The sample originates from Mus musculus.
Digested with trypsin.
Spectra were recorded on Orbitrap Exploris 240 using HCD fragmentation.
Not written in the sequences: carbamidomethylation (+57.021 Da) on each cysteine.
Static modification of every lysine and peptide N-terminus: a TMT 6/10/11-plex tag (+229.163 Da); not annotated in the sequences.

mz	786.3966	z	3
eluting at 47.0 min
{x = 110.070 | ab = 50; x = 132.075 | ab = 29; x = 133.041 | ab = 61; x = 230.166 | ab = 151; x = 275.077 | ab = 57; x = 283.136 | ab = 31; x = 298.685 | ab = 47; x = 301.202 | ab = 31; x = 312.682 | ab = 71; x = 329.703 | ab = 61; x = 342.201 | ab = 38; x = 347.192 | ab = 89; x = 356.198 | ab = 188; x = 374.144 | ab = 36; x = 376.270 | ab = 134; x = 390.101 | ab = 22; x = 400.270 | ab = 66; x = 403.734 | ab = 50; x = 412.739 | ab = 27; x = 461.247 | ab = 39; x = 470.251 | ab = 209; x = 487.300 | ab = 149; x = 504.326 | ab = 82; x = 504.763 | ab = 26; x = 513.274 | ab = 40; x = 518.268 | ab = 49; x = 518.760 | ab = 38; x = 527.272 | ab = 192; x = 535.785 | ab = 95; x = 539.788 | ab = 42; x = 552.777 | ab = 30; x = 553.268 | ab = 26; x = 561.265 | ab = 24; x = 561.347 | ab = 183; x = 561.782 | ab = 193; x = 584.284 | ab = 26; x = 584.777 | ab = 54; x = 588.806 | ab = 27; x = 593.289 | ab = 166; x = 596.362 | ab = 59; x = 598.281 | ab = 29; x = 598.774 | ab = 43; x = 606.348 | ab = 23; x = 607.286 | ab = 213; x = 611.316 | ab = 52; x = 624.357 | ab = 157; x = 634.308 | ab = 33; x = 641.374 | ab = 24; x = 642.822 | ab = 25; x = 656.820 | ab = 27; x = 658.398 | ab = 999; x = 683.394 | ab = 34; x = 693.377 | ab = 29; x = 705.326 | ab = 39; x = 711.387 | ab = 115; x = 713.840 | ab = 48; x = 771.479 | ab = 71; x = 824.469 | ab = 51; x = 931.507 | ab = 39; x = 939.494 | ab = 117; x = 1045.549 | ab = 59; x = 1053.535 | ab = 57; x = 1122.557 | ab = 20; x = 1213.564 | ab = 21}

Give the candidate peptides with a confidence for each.
AVSHSLN(deam)NCVNCLPGQK, 98%

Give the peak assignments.
658.398: y4, 607.286: b9^2, 470.251: b7^2, 527.272: b8^2, 356.198: b5^2, 561.347: y3, 624.357: b4, 230.166: whole tag, 487.300: b3, 376.270: y1, 939.494: b7, 711.387: b5, 347.192: b5-H2O^2, 504.326: y2, 771.479: y5, 312.682: b4^2, 400.270: b2, 329.703: y4^2, 133.041: C(cam) immonium, 596.362: a4, 1045.549: y7, 275.077: int NC, 1053.535: b8, 824.469: b6, 110.070: H immonium, 403.734: b6-H2O^2, 518.268: b8-H2O^2, 713.840: b11^2, 598.774: b9-NH3^2, 931.507: y6, 461.247: b7-H2O^2, 705.326: b11-NH3^2, 518.760: b8-NH3^2, 374.144: int NCV, 683.394: a5, 283.136: int PGQ, 301.202: b1, 598.281: b9-H2O^2, 693.377: b5-H2O, 412.739: b6^2, 656.820: b10^2, 641.374: y4-NH3, 606.348: b4-H2O, 390.101: int N(deam)NC, 1213.564: b9

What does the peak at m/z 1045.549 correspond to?
m/z 1045.549 is y7: the last 7 residues (NCLPGQK), charge 1+.

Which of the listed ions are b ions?
b1, b2, b3, b4, b5, b6, b7, b8, b9, b10 and b11.